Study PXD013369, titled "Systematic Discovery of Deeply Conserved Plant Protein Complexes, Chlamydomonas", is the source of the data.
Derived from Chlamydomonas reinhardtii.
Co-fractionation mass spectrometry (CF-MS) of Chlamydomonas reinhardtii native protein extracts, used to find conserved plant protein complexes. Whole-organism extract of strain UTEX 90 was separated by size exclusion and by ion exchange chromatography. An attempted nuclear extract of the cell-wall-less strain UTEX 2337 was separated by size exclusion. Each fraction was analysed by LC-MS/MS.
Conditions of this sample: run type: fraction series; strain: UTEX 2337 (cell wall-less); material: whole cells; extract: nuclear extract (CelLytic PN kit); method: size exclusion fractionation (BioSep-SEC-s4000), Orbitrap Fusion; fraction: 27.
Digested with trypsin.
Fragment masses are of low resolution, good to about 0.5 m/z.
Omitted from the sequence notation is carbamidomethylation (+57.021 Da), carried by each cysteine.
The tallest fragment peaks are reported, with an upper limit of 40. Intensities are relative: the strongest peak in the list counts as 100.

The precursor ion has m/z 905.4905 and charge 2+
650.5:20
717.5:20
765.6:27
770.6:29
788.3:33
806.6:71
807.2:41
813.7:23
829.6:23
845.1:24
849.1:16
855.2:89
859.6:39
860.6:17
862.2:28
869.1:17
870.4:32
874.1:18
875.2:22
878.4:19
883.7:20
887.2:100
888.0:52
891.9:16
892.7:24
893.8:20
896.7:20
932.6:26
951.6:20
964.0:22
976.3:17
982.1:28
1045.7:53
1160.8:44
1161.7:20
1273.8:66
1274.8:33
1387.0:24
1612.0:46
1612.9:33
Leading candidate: TPPGAILDWAAGALESLK
Chance of being right: 99%
Lower-ranked matches: n/a
Elemental formula: C83H132N20O25
Precursor error: -0.4 ppm
Cleavages seen: 8 of 17
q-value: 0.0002
Organism: Chlamydomonas reinhardtii
Observed mass: 1808.966 Da
Matched peaks: 855.2 = y17^2+, 806.6 = y16^2+, 1273.8 = y12, 1045.7 = y10, 1612.0 = y16, 1160.8 = y11, 859.6 = y9, 1274.8 = y12 M+1, 1612.9 = y16 M+1, 770.6 = y8-H2O, 765.6 = b8, 1387.0 = y13, 650.5 = b7, 717.5 = y7, 896.7 = prec-H2O^2+, 1161.7 = y11 M+1, 951.6 = b9, 860.6 = y9 M+1